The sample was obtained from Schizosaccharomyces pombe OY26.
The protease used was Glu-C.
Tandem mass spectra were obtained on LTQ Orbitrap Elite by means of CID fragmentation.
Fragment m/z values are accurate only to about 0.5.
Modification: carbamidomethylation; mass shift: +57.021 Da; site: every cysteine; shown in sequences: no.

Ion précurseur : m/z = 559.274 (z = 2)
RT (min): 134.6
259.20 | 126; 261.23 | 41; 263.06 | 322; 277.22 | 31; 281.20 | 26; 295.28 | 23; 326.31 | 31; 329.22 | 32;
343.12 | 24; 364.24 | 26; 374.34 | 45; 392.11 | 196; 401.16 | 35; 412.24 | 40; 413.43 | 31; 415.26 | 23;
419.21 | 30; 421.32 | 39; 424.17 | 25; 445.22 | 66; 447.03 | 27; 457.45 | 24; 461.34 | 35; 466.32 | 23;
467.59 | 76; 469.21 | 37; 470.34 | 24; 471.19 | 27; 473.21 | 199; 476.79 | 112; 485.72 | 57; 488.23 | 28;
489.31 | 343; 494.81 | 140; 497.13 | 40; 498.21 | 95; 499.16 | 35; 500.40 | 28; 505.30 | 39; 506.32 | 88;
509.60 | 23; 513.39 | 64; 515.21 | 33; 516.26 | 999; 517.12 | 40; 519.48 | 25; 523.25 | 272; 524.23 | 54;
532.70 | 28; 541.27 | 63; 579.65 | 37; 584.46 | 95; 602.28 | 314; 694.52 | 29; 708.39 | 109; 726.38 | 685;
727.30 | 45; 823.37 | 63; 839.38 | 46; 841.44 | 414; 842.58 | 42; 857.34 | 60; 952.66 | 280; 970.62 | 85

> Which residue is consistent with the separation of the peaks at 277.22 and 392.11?
Observed 114.89, residue mass 115.03, matched to aspartate (D).

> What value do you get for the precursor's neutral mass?
Take the m/z, subtract 1.00728, multiply what remains by 2, and you get 1116.533 Da.

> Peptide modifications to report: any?
Yes, it carries acetylation on the N-terminus.

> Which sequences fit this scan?
* [Acetyl]-SFDPLPGTLE: confident

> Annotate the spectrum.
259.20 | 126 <b2-H2O+>; 261.23 | 41 <y2+>; 263.06 | 322 <n/a>; 277.22 | 31 <b2+>; 281.20 | 26 <n/a>; 295.28 | 23 <n/a>; 326.31 | 31 <n/a>; 329.22 | 32 <n/a>;
343.12 | 24 <n/a>; 364.24 | 26 <a3+>; 374.34 | 45 <n/a>; 392.11 | 196 <b3+>; 401.16 | 35 <y4-H2O+>; 412.24 | 40 <n/a>; 413.43 | 31 <n/a>; 415.26 | 23 <n/a>;
419.21 | 30 <y4+>; 421.32 | 39 <n/a>; 424.17 | 25 <n/a>; 445.22 | 66 <n/a>; 447.03 | 27 <n/a>; 457.45 | 24 <n/a>; 461.34 | 35 <n/a>; 466.32 | 23 <n/a>;
467.59 | 76 <n/a>; 469.21 | 37 <n/a>; 470.34 | 24 <n/a>; 471.19 | 27 <b4-H2O+>; 473.21 | 199 <n/a>; 476.79 | 112 <n/a>; 485.72 | 57 <n/a>; 488.23 | 28 <n/a>;
489.31 | 343 <b4+>; 494.81 | 140 <n/a>; 497.13 | 40 <n/a>; 498.21 | 95 <y5-H2O+>; 499.16 | 35 <y5-H2O+ isotope>; 500.40 | 28 <n/a>; 505.30 | 39 <n/a>; 506.32 | 88 <n/a>;
509.60 | 23 <n/a>; 513.39 | 64 <n/a>; 515.21 | 33 <n/a>; 516.26 | 999 <y5+>; 517.12 | 40 <y5+ isotope>; 519.48 | 25 <n/a>; 523.25 | 272 <n/a>; 524.23 | 54 <n/a>;
532.70 | 28 <n/a>; 541.27 | 63 <n/a>; 579.65 | 37 <n/a>; 584.46 | 95 <n/a>; 602.28 | 314 <b5+>; 694.52 | 29 <n/a>; 708.39 | 109 <y7-H2O+>; 726.38 | 685 <y7+>;
727.30 | 45 <y7+ isotope>; 823.37 | 63 <y8-H2O+>; 839.38 | 46 <b8-H2O+>; 841.44 | 414 <y8+>; 842.58 | 42 <y8+ isotope>; 857.34 | 60 <b8+>; 952.66 | 280 <n/a>; 970.62 | 85 <b9+>

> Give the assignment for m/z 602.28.
For m/z 602.28, the assignment is b5+: the first 5 residues (SFDPL), charge 1+.

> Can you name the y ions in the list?
y2, y4, y5, y7 and y8.

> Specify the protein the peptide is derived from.
ATPase get3 (get3, Q9P7F8), residues 2 to 11.

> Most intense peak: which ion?
That's y5+ at m/z 516.26, in other words the last 5 residues (PGTLE), charge 1+.